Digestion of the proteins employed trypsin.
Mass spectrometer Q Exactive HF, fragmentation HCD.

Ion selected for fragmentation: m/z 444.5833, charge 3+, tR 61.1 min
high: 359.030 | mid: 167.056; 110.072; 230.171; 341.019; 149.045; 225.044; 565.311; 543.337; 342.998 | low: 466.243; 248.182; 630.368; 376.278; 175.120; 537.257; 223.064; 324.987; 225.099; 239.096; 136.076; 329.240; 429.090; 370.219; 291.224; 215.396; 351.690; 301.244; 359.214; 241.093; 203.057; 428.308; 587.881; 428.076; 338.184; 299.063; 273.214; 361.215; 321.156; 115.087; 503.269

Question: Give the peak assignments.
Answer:
  110.072 imm(H)
  136.076 imm(Y)
  175.120 y1
  230.171 tag ion
  301.244 a1
  321.156 y2-17
  329.240 b1
  338.184 y2
  351.690 y5^2
  428.308 b2
  466.243 y3
  543.337 b3
  565.311 y4
  630.368 b4

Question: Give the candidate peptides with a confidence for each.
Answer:
1. [TMT6plex]-VVDSHVQYR (confidence 0.99)

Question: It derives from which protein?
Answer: Pre-mRNA-processing-splicing factor 8 (PRPF8, Q6P2Q9), residues 557 to 565.

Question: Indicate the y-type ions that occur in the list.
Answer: y1, y2, y3, y4 and y5.